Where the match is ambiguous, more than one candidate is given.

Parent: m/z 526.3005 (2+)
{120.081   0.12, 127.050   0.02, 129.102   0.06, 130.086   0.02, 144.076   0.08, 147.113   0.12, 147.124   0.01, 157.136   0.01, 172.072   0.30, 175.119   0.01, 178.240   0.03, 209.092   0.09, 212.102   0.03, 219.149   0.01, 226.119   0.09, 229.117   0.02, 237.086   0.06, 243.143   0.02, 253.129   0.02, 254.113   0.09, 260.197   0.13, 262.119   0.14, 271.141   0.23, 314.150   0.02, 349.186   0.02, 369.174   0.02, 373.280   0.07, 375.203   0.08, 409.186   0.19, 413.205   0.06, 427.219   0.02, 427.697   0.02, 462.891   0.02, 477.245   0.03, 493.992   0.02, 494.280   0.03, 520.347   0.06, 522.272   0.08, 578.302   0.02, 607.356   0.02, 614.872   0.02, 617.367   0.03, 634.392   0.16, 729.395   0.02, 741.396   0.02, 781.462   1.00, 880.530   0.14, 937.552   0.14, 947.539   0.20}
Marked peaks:
  120.08 imm F
  129.10 y1-H2O+
  130.09 y1-NH3+
  144.08 a2+
  147.11 y1+
  172.07 b2+
  243.14 a3+
  253.13 b3-H2O+
  254.11 b3-NH3+
  260.20 y2+
  262.12 int(FN)
  271.14 b3+
  373.28 y3+
  375.20 int(NFL)
  409.19 int(FNF)
  520.35 y4+
  522.27 int(FNFL)
  617.37 y5-NH3+
  634.39 y5+
  781.46 y6+
  880.53 y7+
  937.55 y8+
Leading candidate: NGVFNFLLK - very high, 99%
Mods: none
Theoretical neutral mass: 1050.5862 Da
Precursor error: +0.2 ppm
Bonds covered: 8 of 8
Protein's organism: Trichoplusia ni

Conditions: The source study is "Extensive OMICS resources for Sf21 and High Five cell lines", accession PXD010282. The study covers Spodoptera frugiperda and Trichoplusia ni. Sample conditions: strain: High Five; material: cells; extract: tryptic peptides, high pH reversed-phase prefractionated; method: MaxQuant Andromeda peak list, HCD FTMS. The sample was digested using trypsin. Multiply charged fragments may be listed at their singly charged m/z, since the data were charge-deconvoluted.